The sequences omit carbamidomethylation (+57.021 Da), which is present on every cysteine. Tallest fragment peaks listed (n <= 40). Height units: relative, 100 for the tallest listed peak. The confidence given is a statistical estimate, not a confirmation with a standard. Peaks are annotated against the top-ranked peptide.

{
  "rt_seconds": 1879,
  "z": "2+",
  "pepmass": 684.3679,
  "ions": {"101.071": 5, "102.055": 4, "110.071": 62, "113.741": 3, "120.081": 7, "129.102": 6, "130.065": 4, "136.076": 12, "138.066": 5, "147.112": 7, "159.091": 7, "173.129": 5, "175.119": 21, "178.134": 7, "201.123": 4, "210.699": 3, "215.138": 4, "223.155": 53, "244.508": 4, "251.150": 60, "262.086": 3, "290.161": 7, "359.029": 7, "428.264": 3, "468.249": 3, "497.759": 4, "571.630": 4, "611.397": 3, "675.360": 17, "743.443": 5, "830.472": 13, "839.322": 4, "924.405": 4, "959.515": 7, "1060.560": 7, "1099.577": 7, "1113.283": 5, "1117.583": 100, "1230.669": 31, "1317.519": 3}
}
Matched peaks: y(11) at 1117.583 | imm(H) at 110.071 | b(2) at 251.150 | a(2) at 223.155 | y(12) at 1230.669 | y(1) at 175.119 | prec-H2O++ at 675.360 | y(8) at 830.472 | b(3)-H2O at 290.161 | y(10) at 1060.560 | y(9) at 959.515 | y(11)-H2O at 1099.577 | y(7) at 743.443 | imm(E) at 102.055
ID: HLGTESGVGLLER
Match probability: 99%
Modified residues: none
Elemental formula: C58H98N18O20
Monoisotopic mass: 1366.7205 Da
Precursor mass error: +0.6 ppm
Explained intensity: 76%
Bond coverage: 7 of 12
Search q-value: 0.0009
Protein: Conserved protein (Rv3099c, O05777)
Location: 96-108
Species: Mycobacterium tuberculosis
Neutral mass: 1366.721 Da
Order taken from the database: G7-E12

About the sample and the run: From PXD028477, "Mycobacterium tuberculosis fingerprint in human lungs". Species listed for the study: Homo sapiens and Mycobacterium tuberculosis H37Rv. Conditions of this sample: material: exhaled breath condensate; extract: total protein, trypsin digest. The protease used was trypsin. Measurements were performed with Q Exactive HF-X as the instrument.